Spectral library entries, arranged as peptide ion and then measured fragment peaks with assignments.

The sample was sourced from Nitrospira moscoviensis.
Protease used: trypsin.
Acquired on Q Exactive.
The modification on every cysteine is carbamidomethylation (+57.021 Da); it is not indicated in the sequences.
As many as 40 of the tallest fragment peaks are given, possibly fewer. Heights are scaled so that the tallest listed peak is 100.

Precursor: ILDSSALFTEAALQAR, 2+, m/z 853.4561
120.080:24.2 = Imm-F
129.101:13.7
131.803:10.0
136.075:15.5
139.200:14.1
153.578:16.1
158.574:11.0
175.118:32.2 = y(1)
178.301:11.2
199.179:49.2 = a(2)
209.041:12.4
227.174:31.0 = b(2)
228.096:10.7
246.154:13.9 = y(2)
339.843:15.3
343.121:16.9
350.125:12.6
361.134:20.8 = internal DSSA
374.211:14.0 = y(3)
391.800:11.1
456.207:14.3
471.105:13.1
474.217:23.6
535.990:13.9
587.305:19.6 = b(6)
629.373:35.5 = y(6)
758.412:31.1 = y(7)
859.460:93.5 = y(8)
1006.528:100.0 = y(9)
1119.609:64.4 = y(10)
1190.639:24.5 = y(11)
1191.651:26.8 = y(11) iso1
1365.703:18.9
1479.727:43.9 = y(14)
1633.119:16.3
Chance of being right: 0.99